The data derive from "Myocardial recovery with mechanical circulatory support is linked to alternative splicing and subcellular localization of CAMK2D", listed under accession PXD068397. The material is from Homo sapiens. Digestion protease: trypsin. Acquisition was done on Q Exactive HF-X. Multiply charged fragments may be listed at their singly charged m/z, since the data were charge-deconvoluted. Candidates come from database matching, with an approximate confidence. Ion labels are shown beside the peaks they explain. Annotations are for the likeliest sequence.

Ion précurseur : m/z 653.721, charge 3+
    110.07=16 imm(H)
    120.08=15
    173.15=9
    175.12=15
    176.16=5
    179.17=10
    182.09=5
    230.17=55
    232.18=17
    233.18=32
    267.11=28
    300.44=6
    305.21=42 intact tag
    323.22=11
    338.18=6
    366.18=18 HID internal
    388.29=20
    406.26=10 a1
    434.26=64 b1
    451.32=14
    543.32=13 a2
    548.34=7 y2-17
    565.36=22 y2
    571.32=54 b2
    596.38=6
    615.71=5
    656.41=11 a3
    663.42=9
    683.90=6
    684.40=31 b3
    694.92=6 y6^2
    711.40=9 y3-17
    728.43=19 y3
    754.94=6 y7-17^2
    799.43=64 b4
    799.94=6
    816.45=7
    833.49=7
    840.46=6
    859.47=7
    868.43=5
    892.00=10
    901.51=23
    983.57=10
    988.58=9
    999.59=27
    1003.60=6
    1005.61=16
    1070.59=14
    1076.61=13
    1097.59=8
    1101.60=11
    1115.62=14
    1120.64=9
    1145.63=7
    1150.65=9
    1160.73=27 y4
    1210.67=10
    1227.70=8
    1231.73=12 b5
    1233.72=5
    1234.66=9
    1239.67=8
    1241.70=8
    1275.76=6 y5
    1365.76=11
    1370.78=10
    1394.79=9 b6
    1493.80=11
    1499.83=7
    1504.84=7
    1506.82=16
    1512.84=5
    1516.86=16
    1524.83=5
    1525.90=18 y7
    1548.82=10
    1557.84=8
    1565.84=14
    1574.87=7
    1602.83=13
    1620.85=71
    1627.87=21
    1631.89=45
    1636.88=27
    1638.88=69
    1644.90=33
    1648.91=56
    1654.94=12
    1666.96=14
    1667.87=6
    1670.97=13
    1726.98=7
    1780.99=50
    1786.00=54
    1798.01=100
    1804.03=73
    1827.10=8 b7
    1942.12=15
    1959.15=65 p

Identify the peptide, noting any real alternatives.
(tmtpro)-EHIDK(tmtpro)YK(tmtpro)N
How sure: 99%
Other contenders: none

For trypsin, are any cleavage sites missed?
Number missed: 2, directly after K5 and K7.

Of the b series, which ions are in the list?
b1, b2, b3, b4, b5, b6 and b7.

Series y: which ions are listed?
y2, y3, y4, y5, y6 and y7.

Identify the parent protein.
Medium-chain specific acyl-CoA dehydrogenase, mitochondrial (ACADM, P11310), residues 414 to 421.